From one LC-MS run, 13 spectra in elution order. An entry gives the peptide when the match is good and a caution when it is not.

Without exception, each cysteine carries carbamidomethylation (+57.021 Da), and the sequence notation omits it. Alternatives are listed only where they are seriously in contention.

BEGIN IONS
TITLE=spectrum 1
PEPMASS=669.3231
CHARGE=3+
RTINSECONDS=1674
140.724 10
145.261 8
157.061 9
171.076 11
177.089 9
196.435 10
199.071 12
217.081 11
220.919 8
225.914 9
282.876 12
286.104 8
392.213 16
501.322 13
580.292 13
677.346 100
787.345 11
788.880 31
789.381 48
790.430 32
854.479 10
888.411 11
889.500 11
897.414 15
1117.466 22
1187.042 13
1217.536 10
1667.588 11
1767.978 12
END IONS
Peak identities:
392.21  y4
580.29  y6 +ST
677.35  y7 +P
790.43  y8 +L
889.50  y9 +V
787.35  b7
1117.47  b10 +SDQ
199.07  internal ES-H2O
217.08  internal ES
Likeliest peptide: EKEEAAESDQVLPSTSGTK
How sure: 0.90
Elemental formula: C82H136N22O36 | Error: -0.6 ppm

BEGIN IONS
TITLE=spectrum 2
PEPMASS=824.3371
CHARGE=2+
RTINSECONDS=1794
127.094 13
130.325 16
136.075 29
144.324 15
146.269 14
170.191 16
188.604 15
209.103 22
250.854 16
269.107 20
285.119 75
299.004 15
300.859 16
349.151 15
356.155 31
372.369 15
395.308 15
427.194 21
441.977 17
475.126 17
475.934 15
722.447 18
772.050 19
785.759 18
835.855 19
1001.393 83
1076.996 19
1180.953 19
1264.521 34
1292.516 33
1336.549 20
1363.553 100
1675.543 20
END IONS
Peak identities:
285.12  y2 +HE
356.16  y3 +A
427.19  y4 +A
1001.39  b9
1292.52  b12 +GYA
1363.55  b13 +A
1264.52  a12
209.10  internal AH
136.08  imm. Y
Likeliest peptide: SGSYRDGYDGYAAHE
How sure: 0.90
Elemental formula: C70H94N20O27 | Error: -0.0 ppm

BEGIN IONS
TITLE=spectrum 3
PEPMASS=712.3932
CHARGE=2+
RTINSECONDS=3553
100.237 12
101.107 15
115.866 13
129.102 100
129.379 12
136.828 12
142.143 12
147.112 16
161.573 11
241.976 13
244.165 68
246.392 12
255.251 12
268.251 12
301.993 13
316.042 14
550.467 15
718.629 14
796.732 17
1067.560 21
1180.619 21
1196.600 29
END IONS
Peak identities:
147.11  y1 +K
244.17  y2 +P
1067.56  y10
1196.60  y11 +E
1180.62  b11
129.10  y1-H2O
101.11  a1
Likeliest peptide: KVEGPDVDINLPK
How sure: 0.90
Elemental formula: C63H106N16O21 | Error: +0.0 ppm

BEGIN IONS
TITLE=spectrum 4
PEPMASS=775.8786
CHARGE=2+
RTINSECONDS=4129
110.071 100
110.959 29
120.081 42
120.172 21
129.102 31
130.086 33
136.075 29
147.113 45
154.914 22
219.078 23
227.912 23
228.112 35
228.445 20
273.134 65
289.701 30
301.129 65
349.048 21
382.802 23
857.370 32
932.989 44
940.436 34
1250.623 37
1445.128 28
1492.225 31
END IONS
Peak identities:
147.11  y1 +K
1250.62  y11
301.13  b2 +HY
857.37  b7
129.10  y1-H2O
130.09  y1-NH3
273.13  a2
110.07  imm. H
120.08  imm. F
136.08  imm. Y
Likeliest peptide: HYNAELESVDFVK
How sure: 0.90
Elemental formula: C70H103N17O23 | Error: +0.9 ppm

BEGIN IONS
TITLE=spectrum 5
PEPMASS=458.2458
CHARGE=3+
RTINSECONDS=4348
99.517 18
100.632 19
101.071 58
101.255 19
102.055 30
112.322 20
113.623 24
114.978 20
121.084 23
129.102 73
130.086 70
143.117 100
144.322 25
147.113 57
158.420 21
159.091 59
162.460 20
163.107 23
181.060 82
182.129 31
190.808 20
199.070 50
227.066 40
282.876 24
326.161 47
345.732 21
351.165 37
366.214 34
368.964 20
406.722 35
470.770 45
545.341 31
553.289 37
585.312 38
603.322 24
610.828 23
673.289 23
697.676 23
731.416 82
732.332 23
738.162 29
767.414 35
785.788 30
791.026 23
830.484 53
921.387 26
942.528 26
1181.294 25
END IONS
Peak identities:
147.11  y1 +K
545.34  y4 +RIE
731.42  y5 +W
366.21  y5²⁺
830.48  y6 +V
129.10  y1-H2O
130.09  y1-NH3
470.77  y7-H2O²⁺
227.07  b2-H2O
102.06  a1
585.31  internal WRIE
101.07  imm. Q
159.09  imm. W
Likeliest peptide: EDGLQVWRIEK
How sure: 0.90
Elemental formula: C61H97N17O19 | Error: +0.7 ppm

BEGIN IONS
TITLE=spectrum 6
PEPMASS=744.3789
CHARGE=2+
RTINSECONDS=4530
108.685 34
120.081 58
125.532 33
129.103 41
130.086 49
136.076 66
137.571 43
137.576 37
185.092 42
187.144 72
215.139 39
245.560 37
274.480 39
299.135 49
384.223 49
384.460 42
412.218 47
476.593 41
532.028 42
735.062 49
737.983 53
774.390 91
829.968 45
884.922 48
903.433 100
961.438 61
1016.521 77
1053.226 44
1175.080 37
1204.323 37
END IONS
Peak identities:
774.39  y6
903.43  y7 +E
1016.52  y8 +L
215.14  b2 +TL
187.14  a2
Likeliest peptide: TLEQLEQTCLPR
How sure: 0.90
Elemental formula: C62H106N18O22S | Error: -1.2 ppm

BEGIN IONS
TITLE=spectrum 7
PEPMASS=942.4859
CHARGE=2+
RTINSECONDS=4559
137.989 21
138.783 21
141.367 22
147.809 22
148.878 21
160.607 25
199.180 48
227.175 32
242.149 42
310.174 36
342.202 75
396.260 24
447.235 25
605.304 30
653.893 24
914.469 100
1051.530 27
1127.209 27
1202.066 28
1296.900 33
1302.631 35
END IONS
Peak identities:
310.17  y2 +YK
447.24  y3 +H
914.47  y7
1051.53  y8 +H
227.18  b2 +LL
342.20  b3 +D
199.18  a2
242.15  internal LQ
605.30  internal PQLEH
Likeliest peptide: LLDLQSYHPQLEHYK
How sure: 0.90
Elemental formula: C87H130N22O25 | Error: -0.3 ppm

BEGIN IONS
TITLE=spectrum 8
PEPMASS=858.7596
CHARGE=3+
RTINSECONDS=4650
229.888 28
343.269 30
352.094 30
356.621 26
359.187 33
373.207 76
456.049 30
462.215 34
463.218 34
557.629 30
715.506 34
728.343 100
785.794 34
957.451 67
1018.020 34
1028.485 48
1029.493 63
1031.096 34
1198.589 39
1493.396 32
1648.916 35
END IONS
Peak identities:
373.21  y3 +PEK
728.34  y6 +PEE
957.45  y9 +GTA
1028.49  y10 +A
1198.59  y12 +GI
Likeliest peptide: STGKVDPAFGLESSGIAGTAPEEPEK
How sure: 0.60

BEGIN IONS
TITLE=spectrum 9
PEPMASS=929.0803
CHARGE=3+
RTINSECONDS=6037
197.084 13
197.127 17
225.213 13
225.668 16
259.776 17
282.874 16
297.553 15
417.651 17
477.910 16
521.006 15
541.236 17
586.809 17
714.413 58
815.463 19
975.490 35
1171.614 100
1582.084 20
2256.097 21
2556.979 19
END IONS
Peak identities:
714.41  y6
815.46  y7 +T
975.49  y8 +C
1171.61  y10 +PV
197.13  internal PV
Likeliest peptide: MSDSINVSTCSDDTTPVCTPSLLER
How sure: 0.60

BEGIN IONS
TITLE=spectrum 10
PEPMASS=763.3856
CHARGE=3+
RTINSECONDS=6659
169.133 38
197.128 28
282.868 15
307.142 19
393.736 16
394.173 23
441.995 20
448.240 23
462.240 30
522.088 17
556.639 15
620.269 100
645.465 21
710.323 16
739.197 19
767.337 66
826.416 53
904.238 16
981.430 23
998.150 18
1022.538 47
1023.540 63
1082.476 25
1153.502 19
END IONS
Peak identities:
307.14  y2 +CK
394.17  y3 +S
620.27  y5 +PE
767.34  y6 +F
981.43  y8 +DV
1082.48  y9 +T
826.42  b7
462.24  b8²⁺ +P
1022.54  b9 +V
169.13  internal PV-CO
197.13  internal PV
Likeliest peptide: NLLQHGYPVIATDVFPESCK
How sure: 0.99
Elemental formula: C103H158N26O31S | Error: +1.9 ppm

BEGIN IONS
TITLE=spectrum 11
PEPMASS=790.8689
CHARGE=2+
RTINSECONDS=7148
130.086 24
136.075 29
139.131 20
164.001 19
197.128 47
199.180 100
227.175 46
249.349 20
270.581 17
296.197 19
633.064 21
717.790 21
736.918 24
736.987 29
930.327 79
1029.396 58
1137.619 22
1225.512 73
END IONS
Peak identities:
930.33  y7
1029.40  y8 +V
1225.51  y10 +PV
227.18  b2 +LL
199.18  a2
197.13  internal PV
296.20  internal PVV
Likeliest peptide: LLEPVVCMSDMMR
How sure: 0.90
Elemental formula: C65H113N17O20S4 | Error: +0.1 ppm

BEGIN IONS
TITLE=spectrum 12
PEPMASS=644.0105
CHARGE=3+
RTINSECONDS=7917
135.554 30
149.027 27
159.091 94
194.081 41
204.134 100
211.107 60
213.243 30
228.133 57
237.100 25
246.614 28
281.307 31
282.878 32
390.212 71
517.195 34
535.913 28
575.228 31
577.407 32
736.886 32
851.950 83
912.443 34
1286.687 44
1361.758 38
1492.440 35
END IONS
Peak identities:
204.13  y2 +GK
390.21  y3 +W
851.95  y15²⁺
228.13  b2 +VQ
211.11  b2-NH3
159.09  imm. W
Likeliest peptide: VQWTDAERAAIVSLWGK
How sure: 0.60

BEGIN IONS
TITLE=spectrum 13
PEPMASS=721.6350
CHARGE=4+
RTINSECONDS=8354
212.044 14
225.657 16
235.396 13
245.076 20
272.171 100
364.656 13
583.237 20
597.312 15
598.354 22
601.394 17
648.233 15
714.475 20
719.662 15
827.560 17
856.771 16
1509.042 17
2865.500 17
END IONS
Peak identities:
272.17  y2 +PR
598.35  b5
583.24  internal PPDSAD
Likeliest peptide: KENLLPPDSADLLLDAQAATGHIIDPR
How sure: 0.60

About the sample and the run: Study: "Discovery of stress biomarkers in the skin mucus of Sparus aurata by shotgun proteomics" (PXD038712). The sample is from Sparus aurata. The digesting enzyme was trypsin. The spectra were recorded on Q Exactive.